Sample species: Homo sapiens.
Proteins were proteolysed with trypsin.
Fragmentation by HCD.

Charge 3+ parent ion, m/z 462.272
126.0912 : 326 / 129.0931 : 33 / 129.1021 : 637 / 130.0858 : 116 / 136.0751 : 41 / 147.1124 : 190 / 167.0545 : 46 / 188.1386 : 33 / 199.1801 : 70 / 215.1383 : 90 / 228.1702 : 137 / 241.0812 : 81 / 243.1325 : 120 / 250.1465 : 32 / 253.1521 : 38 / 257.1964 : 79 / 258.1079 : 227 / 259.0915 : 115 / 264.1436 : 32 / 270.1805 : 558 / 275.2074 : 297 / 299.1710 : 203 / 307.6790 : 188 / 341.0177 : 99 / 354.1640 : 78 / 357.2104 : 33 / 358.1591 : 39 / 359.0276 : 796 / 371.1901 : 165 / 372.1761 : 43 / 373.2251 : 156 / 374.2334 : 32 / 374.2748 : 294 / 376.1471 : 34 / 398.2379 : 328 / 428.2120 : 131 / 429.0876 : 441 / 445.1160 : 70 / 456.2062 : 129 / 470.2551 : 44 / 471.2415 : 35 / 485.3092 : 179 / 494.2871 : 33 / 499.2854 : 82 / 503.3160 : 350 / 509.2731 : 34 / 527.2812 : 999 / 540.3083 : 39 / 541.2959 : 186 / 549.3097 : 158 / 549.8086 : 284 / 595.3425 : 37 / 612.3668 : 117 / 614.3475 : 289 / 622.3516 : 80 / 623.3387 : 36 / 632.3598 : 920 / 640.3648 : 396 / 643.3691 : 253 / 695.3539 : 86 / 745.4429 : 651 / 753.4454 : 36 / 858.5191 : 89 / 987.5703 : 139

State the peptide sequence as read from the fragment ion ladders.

For precursor m/z 462.272 and charge 3+: neutral mass 1383.794 Da.

From a start of water plus a proton (19.018), the y ions read from the C-terminal end:
y1 147.1124: +128.0946 = K
y2 275.2074: +128.0950 = K
y3 374.2748: +99.0674 = V
y4 503.3160: +129.0412 = E
y5 632.3598: +129.0438 = E
y6 745.4429: +113.0831 = L/I
y7 858.5191: +113.0762 = L/I
y8 987.5703: +129.0512 = E
What is left from the last y ion to MH+: 397.23 = an open gap

The b-ion series, read from the N-terminus, with a start of 1.007 (one proton):
b2 270.1805: +269.1732 = possibly L/I + R
b3 398.2379: +128.0574 = Q
b4 527.2812: +129.0433 = E
b5 640.3648: +113.0836 = L/I
b6 753.4454: +113.0806 = L/I

Putting the steps together: (269.1732 Da)QELLEEVKK. This is not a full sequence. Each L may be isoleucine.

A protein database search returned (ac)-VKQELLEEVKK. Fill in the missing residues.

Gap 269.1732 -> (ac)-VK (269.174)
The whole peptide comes to 1383.797 Da, against 1383.794 measured.

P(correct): 0.99
What each peak is:
129.1021 → y1-H2O
130.0858 → y1-NH3
147.1124 → y1
215.1383 → int(EL-CO)
228.1702 → int(VK)
241.0812 → int(EE-H2O)
243.1325 → int(EL)
253.1521 → b2-NH3
257.1964 → y2-H2O
258.1079 → int(QE)
259.0915 → int(EE)
264.1436 → b4 2+
270.1805 → b2
275.2074 → y2
307.6790 → y5-H2O 2+
354.1640 → int(LEE-H2O)
357.2104 → int(EVK)
358.1591 → int(EEV)
371.1901 → int(QEL)
372.1761 → int(LEE)
373.2251 → y6 2+
374.2748 → y3
398.2379 → b3
471.2415 → int(LEEV)
485.3092 → y4-H2O
494.2871 → y8 2+
499.2854 → a4
503.3160 → y4
509.2731 → b4-H2O
527.2812 → b4
549.3097 → y9-H2O 2+
549.8086 → y9-NH3 2+
612.3668 → a5
614.3475 → y5-H2O
622.3516 → b5-H2O
623.3387 → b5-NH3
632.3598 → y5
640.3648 → b5
745.4429 → y6
753.4454 → b6
858.5191 → y7
987.5703 → y8